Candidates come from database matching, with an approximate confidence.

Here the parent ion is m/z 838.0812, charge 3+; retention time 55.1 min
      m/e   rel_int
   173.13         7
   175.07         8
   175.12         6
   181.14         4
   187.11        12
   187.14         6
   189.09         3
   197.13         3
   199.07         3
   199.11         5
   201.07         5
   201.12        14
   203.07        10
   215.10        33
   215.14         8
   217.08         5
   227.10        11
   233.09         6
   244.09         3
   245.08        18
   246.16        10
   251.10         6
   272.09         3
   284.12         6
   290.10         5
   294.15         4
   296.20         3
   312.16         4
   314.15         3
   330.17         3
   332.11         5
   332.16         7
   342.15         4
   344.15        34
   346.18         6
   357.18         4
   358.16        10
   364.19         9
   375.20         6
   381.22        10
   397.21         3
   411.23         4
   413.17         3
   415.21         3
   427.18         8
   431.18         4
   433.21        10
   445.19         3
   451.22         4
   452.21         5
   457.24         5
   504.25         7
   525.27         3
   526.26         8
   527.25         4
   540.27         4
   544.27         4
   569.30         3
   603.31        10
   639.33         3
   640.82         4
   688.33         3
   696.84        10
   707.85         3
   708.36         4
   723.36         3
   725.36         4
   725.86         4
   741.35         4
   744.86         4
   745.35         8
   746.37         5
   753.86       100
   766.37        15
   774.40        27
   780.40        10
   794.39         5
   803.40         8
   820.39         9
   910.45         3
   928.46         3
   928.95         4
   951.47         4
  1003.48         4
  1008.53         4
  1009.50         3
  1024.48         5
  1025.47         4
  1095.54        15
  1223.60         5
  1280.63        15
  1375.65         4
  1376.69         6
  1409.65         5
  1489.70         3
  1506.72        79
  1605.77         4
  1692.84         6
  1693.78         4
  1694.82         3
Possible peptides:
- VDELSLYSVPEGQSK(+114.04)YVEEAR (99%)
Modifications: a diglycine remnant of ubiquitin on K15; Molecular formula: C109H170N28O40; Monoisotopic mass: 2511.2129 Da; Backbone bonds with an ion: 19 of 20; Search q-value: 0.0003; Source protein: MICOS complex subunit MIC26 (APOO, Q9BUR5); Protein positions: 37-57; Neutral mass: 2511.222 Da
Identified fragments: 175.12 y1, 246.16 y2, 375.20 y3, 504.25 y4, 603.31 y5, 766.37 y6, 1008.53 y7, 1095.54 y8, 1223.60 y9, 1280.63 y10, 640.82 y10++, 1409.65 y11, 1506.72 y12, 753.86 y12++, 1605.77 y13, 803.40 y13++, 1692.84 y14, 928.46 y15++, 215.10 b2, 344.15 b3, 457.24 b4, 544.27 b5, 1489.70 y12-NH3, 744.86 y12-H2O++, 745.35 y12-NH3++, 794.39 y13-H2O++, 526.26 b5-H2O, 639.33 b6-H2O, 187.11 a2, 173.13 internal LS-CO, 197.13 internal VP, 199.11 internal PE-CO, 201.12 internal LS, 217.08 internal DE-CO, 227.10 internal PE, 233.09 internal YS-H2O, 245.08 internal DE, 251.10 internal YS, 284.12 internal PEG, 312.16 internal ELS-H2O, 330.17 internal ELS, 346.18 internal SLY-H2O, 358.16 internal DEL, 364.19 internal SLY, 451.22 internal SLYS, 741.35 internal PEGQSK(+114.04)

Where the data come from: The biological source of the sample is Homo sapiens. Conditions of this sample: strain: HAP1; material: cells; dose: 5 µM; time: 4 hours; extract: diGly (ubiquitin remnant) peptide enrichment. Protease used: trypsin. The mass spectrometer used was Q Exactive Plus, with HCD as the fragmentation method.